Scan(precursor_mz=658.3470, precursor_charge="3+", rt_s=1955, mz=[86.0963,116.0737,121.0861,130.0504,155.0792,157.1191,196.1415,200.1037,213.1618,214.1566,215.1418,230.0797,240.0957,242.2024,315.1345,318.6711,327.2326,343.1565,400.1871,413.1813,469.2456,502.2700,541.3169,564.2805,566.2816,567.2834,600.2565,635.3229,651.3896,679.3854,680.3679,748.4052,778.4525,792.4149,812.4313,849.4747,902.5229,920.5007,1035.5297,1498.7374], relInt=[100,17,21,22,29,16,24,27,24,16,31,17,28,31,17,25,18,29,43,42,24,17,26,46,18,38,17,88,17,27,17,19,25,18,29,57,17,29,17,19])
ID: QIINDLVEQATIAFNQR (prob. 90%)
Chemical formula: C86H141N25O28 | Explained intensity: 60% | Protein match: Coiled-coil domain-containing protein 63-like (LOC410850, A0A7M7R528) | Protein positions: 201-217 | Organism: Apis mellifera | Order taken from the database: Q1-Q9, F14-R17
Ions assigned:
ion	m/z
immonium L/I	86.10
y5	635.32
y7	849.47
y4	564.28
y3-NH3	400.19
b5-NH3	567.28
internal TI	215.14
internal IND	343.16
y8	920.50
internal QA	200.10
b6-H2O	679.39
b7-H2O	778.45
internal LV	213.16
y6	748.41
a3	327.23
b5-H2O	566.28
b6-NH3	680.37
b9-H2O	1035.53
internal ND	230.08
a2	214.16

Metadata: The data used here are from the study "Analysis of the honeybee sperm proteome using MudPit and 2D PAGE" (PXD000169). The biological material was derived from Apis mellifera. The study catalogues the proteins of honeybee sperm. Sperm was separated from seminal fluid of pooled ejaculates from sexually mature males and analysed by 2D PAGE with LC-MS of spots and by gel-free MudPIT. Sample conditions: material: sperm; time: adult male, 2-3 weeks after emergence; method: MudPIT, strong cation exchange then C18, Agilent QTOF. enzyme=trypsin.